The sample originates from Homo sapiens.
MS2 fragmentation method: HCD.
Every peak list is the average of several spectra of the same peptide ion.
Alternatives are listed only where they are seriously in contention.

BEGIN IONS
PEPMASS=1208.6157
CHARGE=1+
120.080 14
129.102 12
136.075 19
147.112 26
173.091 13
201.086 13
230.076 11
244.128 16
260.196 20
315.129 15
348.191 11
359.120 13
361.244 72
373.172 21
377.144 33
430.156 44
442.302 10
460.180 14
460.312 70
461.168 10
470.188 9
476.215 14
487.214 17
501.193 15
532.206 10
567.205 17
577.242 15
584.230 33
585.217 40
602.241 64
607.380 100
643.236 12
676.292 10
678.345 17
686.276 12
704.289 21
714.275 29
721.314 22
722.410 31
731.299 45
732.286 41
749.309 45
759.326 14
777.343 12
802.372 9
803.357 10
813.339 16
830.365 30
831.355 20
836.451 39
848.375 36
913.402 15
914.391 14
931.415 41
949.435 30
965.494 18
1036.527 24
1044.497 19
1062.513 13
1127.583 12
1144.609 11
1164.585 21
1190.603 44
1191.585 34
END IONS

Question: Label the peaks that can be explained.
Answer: 120.08 Imm-F | 129.10 y1-H2O | 147.11 y1 | 173.09 b2 | 201.09 internal-AE | 230.08 internal-ND | 244.13 b3 | 260.20 y2 | 315.13 internal-AEN | 348.19 internal-FVT | 359.12 internal-END | 361.24 y3 | 373.17 b4 | 377.14 internal-NDF | 430.16 internal-AEND | 442.30 y4-H2O | 460.31 y4 | 470.19 b5-NH3 | 476.22 internal-NDFV | 487.21 b5 | 584.23 b6-H2O | 585.22 b6-NH3 | 602.24 b6 | 607.38 y5 | 721.31 a7 | 722.41 y6 | 731.30 b7-H2O | 732.29 b7-NH3 | 749.31 b7 | 830.37 b8-H2O | 831.36 b8-NH3 | 836.45 y7 | 848.38 b8 | 931.42 b9-H2O | 965.49 y8 | 1036.53 y9 | 1044.50 b10-H2O | 1062.51 b10 | 1190.60 prec-H2O | 1191.59 prec-NH3

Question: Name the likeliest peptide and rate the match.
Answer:
1) TAAENDFVTLK, very strong